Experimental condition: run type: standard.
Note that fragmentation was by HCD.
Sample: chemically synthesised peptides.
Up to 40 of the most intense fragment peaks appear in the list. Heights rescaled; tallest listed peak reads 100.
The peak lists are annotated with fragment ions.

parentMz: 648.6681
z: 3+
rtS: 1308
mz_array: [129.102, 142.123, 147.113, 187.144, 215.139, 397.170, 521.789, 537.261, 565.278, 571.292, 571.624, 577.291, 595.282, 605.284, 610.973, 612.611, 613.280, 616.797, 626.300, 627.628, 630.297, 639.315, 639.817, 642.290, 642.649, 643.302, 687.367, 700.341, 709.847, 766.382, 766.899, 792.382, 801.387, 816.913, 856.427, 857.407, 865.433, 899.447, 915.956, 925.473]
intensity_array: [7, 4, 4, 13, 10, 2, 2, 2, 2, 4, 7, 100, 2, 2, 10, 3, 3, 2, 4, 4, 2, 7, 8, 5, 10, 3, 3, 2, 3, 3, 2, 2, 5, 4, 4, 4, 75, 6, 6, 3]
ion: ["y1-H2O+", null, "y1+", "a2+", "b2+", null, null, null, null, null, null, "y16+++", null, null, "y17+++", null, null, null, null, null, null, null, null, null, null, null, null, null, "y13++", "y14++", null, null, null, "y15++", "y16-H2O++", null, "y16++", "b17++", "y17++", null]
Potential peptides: {"LTPTLSSARPREGSC(cam)PSK": "fairly high, 90%"}
PTMs: carbamidomethylation on C15
Calculated mass: 1942.9895 Da
Error: -3.6 ppm
Share of listed intensity explained: 72%
Bonds covered: 6 of 17
Residues the ladder does not order: S6-S17